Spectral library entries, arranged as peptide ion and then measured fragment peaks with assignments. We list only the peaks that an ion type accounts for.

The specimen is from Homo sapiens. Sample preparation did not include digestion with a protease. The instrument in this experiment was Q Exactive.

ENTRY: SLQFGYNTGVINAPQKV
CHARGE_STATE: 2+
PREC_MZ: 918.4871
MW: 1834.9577
Peak|M/Z|rel_int|assignment
1|120.081|0.14|immonium F
2|136.075|0.16|immonium Y
3|173.128|0.33|a_2
4|201.123|0.33|b_2
5|226.118|0.21|internal-PQ
6|276.132|0.11|internal-QF
7|329.181|0.53|b_3
8|354.213|0.30|internal-PQK
9|471.292|1.00|y_4
10|515.264|0.14|b_5-H2O
11|542.333|0.30|y_5
12|656.371|0.47|y_6
13|769.456|0.67|y_7
14|925.545|0.58|y_9
15|1026.592|0.26|y_10
16|1140.633|0.90|y_11
17|1507.790|0.61|y_14
Posterior probability: 99%

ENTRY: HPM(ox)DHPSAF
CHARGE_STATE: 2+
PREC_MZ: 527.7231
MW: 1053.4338
Peak|M/Z|rel_int|assignment
1|235.119|0.21|b_2
2|237.122|0.09|y_2
3|256.129|0.12|internal-PSA
4|421.208|0.44|y_4
5|433.182|0.10|b_4-CH4SO
6|469.186|0.08|a_4
7|497.181|0.29|b_4
8|570.242|0.28|b_5-CH4SO
9|606.247|0.20|a_5
10|616.228|0.32|b_5-H2O
11|634.239|1.00|b_5
12|681.266|0.05|internal-PM(ox)DHPS
13|754.324|0.16|b_7-CH4SO
14|800.313|0.85|b_7-H2O
15|818.321|0.61|b_7
16|853.385|0.42|y_8-CH4SO
17|871.348|0.47|b_8-H2O
18|889.358|0.20|b_8
19|917.381|0.69|y_8
20|1054.438|0.36|p
Posterior probability: 99%

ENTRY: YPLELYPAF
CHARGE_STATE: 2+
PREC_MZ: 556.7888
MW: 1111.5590
Peak|M/Z|rel_int|assignment
1|136.076|0.55|immonium Y
2|166.086|0.98|y_1
3|334.176|0.22|y_3
4|340.187|0.42|internal-PLE
5|453.271|0.40|internal-PLEL
6|503.250|0.33|b_4
7|588.339|0.36|a_5
8|616.334|0.97|b_5
9|751.404|0.53|a_6
10|761.391|0.08|b_6-H2O
11|779.397|1.00|b_6
Posterior probability: 99%

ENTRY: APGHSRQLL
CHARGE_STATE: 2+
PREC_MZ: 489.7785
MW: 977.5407
Peak|M/Z|rel_int|assignment
1|132.102|0.03|y_1
2|141.102|0.09|a_2
3|155.081|0.02|internal-PG
4|169.097|0.05|b_2
5|208.108|0.02|b_3-H2O
6|245.185|0.02|y_2
7|292.140|0.02|internal-PGH
8|396.724|0.01|y_7-H2O++
9|397.227|0.02|y_7-NH3++
10|445.255|0.06|y_8-H2O++
11|529.337|0.02|y_4
12|616.378|0.24|y_5
13|663.334|0.02|internal-PGHSRQ
14|734.380|0.04|b_7
15|735.423|0.05|y_6-H2O
16|753.439|0.36|y_6
17|810.457|0.75|y_7
18|907.504|1.00|y_8
19|978.548|0.80|p
Posterior probability: 99%